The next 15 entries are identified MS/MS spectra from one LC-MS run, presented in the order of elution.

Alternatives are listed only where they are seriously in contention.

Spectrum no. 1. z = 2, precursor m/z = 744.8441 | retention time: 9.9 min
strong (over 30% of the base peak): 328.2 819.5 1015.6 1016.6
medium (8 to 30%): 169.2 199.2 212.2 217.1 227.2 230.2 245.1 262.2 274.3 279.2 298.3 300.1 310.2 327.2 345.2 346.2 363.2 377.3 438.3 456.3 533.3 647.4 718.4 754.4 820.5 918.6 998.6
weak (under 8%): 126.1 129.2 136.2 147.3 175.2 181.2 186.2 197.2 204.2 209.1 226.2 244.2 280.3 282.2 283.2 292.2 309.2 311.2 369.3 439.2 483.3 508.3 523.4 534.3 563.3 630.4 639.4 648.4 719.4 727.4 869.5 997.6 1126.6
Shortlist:
  EDTQPVTANGVDDK (0.99)
Fragment annotation:
ion	m/z
y10	1015.6
y10 isotope	1016.6
y8	819.5
b3-H2O	328.2
b2	245.1
b2-H2O	227.2
y7	718.4
y6	647.4
y3	377.3
y5	533.3
y2	262.2
b3	346.2
y9	918.6
y8 isotope	820.5
y10-NH3	998.6
a2	217.1
b7-NH3	754.4
b4-H2O	456.3
y1	147.3
y1-H2O	129.2
y7 isotope	719.4
y10-H2O	997.6
y6 isotope	648.4
y11-NH3	1126.6
y5 isotope	534.3
y6-NH3	630.4
y10++	508.3
y2-H2O	244.2

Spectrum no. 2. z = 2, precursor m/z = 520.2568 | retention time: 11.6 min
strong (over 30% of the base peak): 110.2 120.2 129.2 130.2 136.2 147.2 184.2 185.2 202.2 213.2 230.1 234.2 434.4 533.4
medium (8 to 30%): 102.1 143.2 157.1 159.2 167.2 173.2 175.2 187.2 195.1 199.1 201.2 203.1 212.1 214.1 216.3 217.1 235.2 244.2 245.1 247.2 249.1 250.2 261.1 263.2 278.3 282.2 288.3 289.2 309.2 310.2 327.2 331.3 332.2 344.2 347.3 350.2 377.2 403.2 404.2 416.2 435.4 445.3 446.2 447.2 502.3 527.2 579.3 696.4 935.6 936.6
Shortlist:
  NDNYVSISK (0.99)
Fragment annotation:
ion	m/z
y2	234.2
y4	434.4
imm. Y	136.2
b2	230.1
y1-H2O	129.2
y1	147.2
y5	533.4
a2	202.2
b2-NH3	213.2
y3	347.3
y4 isotope	435.4
y6	696.4
b2-H2O	212.1
b3	344.2
b3-NH3	327.2
y4-H2O	416.2

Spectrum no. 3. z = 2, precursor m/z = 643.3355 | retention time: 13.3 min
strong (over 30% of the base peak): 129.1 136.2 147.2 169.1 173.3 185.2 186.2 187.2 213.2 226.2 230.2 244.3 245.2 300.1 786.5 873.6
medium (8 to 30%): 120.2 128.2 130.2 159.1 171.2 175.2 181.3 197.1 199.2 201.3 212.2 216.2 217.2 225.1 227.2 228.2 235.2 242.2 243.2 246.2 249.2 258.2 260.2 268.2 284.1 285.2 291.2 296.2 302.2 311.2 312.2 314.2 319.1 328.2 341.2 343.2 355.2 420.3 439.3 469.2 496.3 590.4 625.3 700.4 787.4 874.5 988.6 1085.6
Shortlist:
  VTPDSPVAVEGSK (0.99)
Fragment annotation:
ion	m/z
y1	147.2
y1-H2O	129.1
y9	873.6
y8	786.5
a2	173.3
y6	590.4
b2	201.3
y10	988.6
y4	420.3
y11	1085.6
y2-NH3	217.2
y8 isotope	787.4
y3	291.2
y2-H2O	216.2
y9 isotope	874.5

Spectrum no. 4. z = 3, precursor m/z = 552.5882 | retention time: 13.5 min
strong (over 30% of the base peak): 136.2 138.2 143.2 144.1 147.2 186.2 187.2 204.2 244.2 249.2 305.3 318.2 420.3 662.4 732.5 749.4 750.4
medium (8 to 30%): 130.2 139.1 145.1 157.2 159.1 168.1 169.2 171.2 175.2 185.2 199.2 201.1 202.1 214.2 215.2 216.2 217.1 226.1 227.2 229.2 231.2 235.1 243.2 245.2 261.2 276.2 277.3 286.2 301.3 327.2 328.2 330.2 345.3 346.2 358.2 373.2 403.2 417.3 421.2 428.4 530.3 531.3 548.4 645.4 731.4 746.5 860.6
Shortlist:
  SGVEFSSGGVSNQDTGK (0.99)
Fragment annotation:
ion	m/z
y7	749.4
y2-H2O	186.2
y2	204.2
b3	244.2
y3	305.3
y7 isotope	750.4
y4	420.3
y1	147.2
y6	662.4
y5	548.4
y5-NH3	531.3
b4	373.2
a4	345.3
y4 isotope	421.2
y5-H2O	530.3
y4-NH3	403.2
y6-NH3	645.4
y7-H2O	731.4

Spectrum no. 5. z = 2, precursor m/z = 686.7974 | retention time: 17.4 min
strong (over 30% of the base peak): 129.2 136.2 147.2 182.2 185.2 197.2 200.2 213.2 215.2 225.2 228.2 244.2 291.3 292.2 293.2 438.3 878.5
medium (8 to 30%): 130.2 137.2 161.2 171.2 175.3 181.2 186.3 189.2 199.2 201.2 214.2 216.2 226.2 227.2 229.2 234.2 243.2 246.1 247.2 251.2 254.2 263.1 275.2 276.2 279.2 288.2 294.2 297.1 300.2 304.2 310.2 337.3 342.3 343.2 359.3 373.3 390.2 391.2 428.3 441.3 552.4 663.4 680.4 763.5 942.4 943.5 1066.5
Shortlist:
  ELGMDM[+15.9949]QNFGSK (0.90)
  ELGM[+15.9949]DMQNFGSK (0.10)
The peaks do not settle the modification site.
Fragment annotation, taking the likeliest candidate:
ion	m/z
a2	215.2
b2-H2O	225.2
y1	147.2
y3	291.3
y4	438.3
y1-H2O	129.2
y5	552.4
y8	942.4
y6-NH3	663.4
b2	243.2
y2	234.2
y6	680.4
b3	300.2
y8 isotope	943.5

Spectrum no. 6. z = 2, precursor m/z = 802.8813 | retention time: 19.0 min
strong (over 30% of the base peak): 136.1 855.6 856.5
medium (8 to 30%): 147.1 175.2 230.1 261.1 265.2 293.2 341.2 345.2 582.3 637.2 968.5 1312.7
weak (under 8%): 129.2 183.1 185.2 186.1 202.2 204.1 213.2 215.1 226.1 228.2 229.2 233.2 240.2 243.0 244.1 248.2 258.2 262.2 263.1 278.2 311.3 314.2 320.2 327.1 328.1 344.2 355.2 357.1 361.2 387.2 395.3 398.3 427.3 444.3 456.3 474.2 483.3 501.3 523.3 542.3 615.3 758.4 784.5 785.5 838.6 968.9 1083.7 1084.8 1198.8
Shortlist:
  YENDDIPQEQVVR (0.99)
Fragment annotation:
ion	m/z
y7	855.6
y7 isotope	856.5
a2	265.2
b2	293.2
y1	175.2
y11	1312.7
y8	968.5
b5	637.2
y7-NH3	838.6
y6	758.4
y4	501.3
y3-H2O	355.2
y4-H2O	483.3
y9	1083.7
y9++	542.3
y10	1198.8

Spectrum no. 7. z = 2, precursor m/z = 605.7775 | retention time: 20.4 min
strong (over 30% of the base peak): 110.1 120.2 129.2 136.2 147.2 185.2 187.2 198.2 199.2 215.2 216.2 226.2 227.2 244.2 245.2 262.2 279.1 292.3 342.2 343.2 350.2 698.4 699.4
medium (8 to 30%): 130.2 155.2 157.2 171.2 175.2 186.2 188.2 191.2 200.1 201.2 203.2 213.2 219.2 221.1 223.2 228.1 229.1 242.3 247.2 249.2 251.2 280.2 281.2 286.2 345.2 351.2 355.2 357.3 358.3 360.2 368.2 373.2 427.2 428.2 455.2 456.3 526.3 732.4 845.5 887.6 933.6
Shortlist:
  MM[+15.9949]AYPEDLPK (0.85)
  M[+15.9949]MAYPEDLPK (0.15)
The peaks do not settle the modification site.
Fragment annotation, taking the likeliest candidate:
ion	m/z
y2	244.2
b2	279.1
y2-H2O	226.2
imm. Y	136.2
y6	698.4
b3	350.2
y1-H2O	129.2
y1	147.2
y3	357.3
a2	251.2

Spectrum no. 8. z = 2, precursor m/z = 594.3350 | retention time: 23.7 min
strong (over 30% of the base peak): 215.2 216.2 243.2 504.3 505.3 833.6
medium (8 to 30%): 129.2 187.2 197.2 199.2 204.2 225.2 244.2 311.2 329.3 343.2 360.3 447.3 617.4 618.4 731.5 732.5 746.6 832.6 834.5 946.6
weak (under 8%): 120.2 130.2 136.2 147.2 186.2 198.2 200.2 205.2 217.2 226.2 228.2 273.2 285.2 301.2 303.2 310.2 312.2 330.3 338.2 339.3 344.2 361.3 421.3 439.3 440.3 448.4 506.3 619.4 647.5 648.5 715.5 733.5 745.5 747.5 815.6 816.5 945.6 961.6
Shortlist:
  ELITNIGSGVGK (0.99)
Fragment annotation:
ion	m/z
a2	215.2
b2	243.2
y6	504.3
y2	204.2
y9	832.6
y7	617.4
b2-H2O	225.2
y4	360.3
y2-NH3	187.2
y1-H2O	129.2
y5	447.3
y8	731.5
y4-NH3	343.2
y2-H2O	186.2
y3	303.2
b4-H2O	439.3
y1	147.2
b3-H2O	338.2
y10	945.6
y9-NH3	815.6
y5 isotope	448.4
y3-H2O	285.2

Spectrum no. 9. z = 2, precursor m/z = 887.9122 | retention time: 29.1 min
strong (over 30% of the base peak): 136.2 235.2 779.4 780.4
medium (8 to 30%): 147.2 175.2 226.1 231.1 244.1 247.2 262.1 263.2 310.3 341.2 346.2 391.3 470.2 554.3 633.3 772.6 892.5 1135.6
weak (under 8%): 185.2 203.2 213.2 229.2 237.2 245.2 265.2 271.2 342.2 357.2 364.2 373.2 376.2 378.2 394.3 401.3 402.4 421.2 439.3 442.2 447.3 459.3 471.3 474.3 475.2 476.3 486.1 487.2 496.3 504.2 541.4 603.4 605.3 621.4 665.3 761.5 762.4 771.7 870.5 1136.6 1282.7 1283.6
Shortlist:
  VYTEFNEIPQDEYK (0.99)
Fragment annotation:
ion	m/z
y6	779.4
a2	235.2
imm. Y	136.2
y6 isotope	780.4
b2	263.2
y4	554.3
b3-H2O	346.2
y7	892.5
y2	310.3
y9	1135.6
y1	147.2
b3	364.2
b4-H2O	475.2
y3-H2O	421.2
y3	439.3
y10	1282.7
y5-NH3	665.3
y6-NH3	762.4
y6-H2O	761.5
y9 isotope	1136.6
y10 isotope	1283.6

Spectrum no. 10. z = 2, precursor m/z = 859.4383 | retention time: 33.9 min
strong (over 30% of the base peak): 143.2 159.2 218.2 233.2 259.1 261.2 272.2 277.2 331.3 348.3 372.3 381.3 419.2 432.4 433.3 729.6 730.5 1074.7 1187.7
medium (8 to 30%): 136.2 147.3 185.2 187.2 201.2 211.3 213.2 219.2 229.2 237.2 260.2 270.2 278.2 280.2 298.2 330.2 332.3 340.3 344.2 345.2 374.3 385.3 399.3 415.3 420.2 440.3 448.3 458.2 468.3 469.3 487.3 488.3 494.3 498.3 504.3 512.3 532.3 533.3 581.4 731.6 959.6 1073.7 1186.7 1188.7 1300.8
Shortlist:
  AAEM[+15.9949]LLDNDPSITLAK (0.99)
Fragment annotation:
ion	m/z
y7	729.6
y4	432.4
b3	272.2
b4	419.2
y2	218.2
b2	143.2
y3	331.3
a5	504.3
y10	1073.7
y1	147.3
b5	532.3
y2-NH3	201.2
y11	1186.7
y4-NH3	415.3
b4 isotope	420.2

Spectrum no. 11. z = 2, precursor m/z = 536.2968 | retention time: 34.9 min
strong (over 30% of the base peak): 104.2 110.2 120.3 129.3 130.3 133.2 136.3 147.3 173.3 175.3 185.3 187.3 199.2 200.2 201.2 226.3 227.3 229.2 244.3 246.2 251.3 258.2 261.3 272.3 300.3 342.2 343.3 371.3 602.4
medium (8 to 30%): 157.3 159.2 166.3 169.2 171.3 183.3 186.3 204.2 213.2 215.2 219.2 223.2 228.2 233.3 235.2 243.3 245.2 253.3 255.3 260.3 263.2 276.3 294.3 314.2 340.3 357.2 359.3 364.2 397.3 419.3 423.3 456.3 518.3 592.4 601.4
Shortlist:
  MNLADALVPK (0.99)
Fragment annotation:
ion	m/z
y2	244.3
b2	246.2
y1	147.3
y3	343.3
y2-H2O	226.3
y4	456.3
b3	359.3

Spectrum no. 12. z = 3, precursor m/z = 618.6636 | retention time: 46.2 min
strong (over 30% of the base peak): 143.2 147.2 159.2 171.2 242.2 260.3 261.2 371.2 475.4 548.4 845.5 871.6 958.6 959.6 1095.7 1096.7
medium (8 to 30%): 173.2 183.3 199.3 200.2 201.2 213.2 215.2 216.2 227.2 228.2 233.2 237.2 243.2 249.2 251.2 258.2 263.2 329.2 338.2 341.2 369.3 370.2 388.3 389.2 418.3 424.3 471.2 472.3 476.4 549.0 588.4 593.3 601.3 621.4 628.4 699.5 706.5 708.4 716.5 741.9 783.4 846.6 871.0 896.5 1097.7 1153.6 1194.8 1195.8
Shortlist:
  IGSDWTVHLEQLSQLK (0.99)
Fragment annotation:
ion	m/z
y9	1095.7
imm. W	159.2
b2	171.2
y9 isotope	1096.7
y2	260.3
y1	147.2
y8	958.6
y4	475.4
y7	845.5
y8 isotope	959.6
y9++	548.4
a2	143.2
y2-H2O	242.2
y5	588.4
y10	1194.8
y7 isotope	846.6
y15++	871.0
y6	716.5
y3	388.3
y10 isotope	1195.8
y6-NH3	699.5
y4 isotope	476.4
b3	258.2
b8	896.5

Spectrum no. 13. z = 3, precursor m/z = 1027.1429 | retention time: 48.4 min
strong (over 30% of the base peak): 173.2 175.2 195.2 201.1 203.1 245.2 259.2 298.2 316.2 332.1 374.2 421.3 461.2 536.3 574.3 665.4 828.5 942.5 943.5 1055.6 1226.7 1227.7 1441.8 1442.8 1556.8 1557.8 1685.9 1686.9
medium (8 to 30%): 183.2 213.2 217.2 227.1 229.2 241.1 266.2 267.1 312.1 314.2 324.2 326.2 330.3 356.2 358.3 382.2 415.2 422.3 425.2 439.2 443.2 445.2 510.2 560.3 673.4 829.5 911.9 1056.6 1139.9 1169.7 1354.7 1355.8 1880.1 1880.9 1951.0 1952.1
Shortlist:
  LSDEEVETLLAGHEDSQGNINYEDFVR (0.99)
Fragment annotation:
ion	m/z
y3	421.3
y7	942.5
y10	1226.7
y1	175.2
a2	173.2
y12	1441.8
y10 isotope	1227.7
y4	536.3
y12 isotope	1442.8
y6	828.5
y7 isotope	943.5
y8	1055.6
y13	1556.8
b2	201.1
b3	316.2
y14	1685.9
y5	665.4
b5	574.3
y13 isotope	1557.8
y14 isotope	1686.9
y6 isotope	829.5
b4	445.2
y15++	911.9
y9	1169.7
y3 isotope	422.3
y17 isotope	1952.1
y17	1951.0
y8 isotope	1056.6
b6	673.4
b2-H2O	183.2
y11	1354.7
y20++	1139.9

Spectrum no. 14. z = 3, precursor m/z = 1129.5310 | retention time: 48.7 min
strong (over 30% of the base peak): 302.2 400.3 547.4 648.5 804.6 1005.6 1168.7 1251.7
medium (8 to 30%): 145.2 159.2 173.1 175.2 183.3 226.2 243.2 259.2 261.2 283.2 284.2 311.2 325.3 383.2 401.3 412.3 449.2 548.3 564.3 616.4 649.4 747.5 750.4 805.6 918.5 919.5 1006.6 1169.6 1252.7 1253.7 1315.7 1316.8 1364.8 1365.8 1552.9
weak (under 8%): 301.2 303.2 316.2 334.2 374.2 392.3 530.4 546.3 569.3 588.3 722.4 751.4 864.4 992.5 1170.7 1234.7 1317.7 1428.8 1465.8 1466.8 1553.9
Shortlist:
  TAEFDWNKPINSGFYSTIM[+15.9949]YSNGVTFPQR (0.99)
Fragment annotation:
ion	m/z
y3	400.3
y9	1005.6
y5	648.5
y10	1168.7
b3	302.2
y4	547.4
y7 or b14++	804.6
b2	173.1
y10 isotope	1169.6
y8	918.5
y3-NH3	383.2
y9 isotope	1006.6
y11	1315.7
y1	175.2
y3 isotope	401.3
y5 isotope	649.4
a2	145.2
b3-H2O	284.2
y4 isotope	548.3
y8 isotope	919.5
b5	564.3
b4	449.2
y6	747.5
imm. W	159.2
b6	750.4
b7	864.4
y4-NH3	530.4
y12	1428.8
y6++	374.2
b5-H2O	546.3
a6	722.4

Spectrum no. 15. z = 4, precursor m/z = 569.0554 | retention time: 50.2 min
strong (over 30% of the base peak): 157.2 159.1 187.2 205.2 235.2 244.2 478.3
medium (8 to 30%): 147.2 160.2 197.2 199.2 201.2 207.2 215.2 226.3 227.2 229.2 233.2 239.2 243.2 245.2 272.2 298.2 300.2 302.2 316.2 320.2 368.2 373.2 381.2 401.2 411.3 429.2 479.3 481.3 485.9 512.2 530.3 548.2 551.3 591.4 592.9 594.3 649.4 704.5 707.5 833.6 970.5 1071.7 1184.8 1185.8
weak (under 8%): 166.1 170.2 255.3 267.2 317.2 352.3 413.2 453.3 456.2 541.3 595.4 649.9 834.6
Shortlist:
  TMSVEIEWILTHELIPHPK (0.99)
Fragment annotation:
ion	m/z
imm. W	159.1
y2	244.2
y4	478.3
a2	205.2
b3-H2O	302.2
b4-H2O	401.2
y2-H2O	226.3
y4 isotope	479.3
b2	233.2
y7	833.6
b5-H2O	530.3
y8++	485.9
b2-H2O	215.2
b5	548.2
y1	147.2
y6	704.5
y5	591.4
y8	970.5
y9	1071.7
y3	381.2
b3	320.2
y11++	649.4
y10++ or b10-H2O++	592.9
y10	1184.8
y7 isotope	834.6

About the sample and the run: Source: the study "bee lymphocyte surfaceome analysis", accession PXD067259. Origin (species): Apis mellifera. Experimental condition: material: hemocytes; extract: cell-surface tryptic shaving peptides. Cleaved with trypsin. Run on Orbitrap Exploris 240, fragmented with HCD. Fragments were measured at unit resolution, so match them within 0.5 m/z.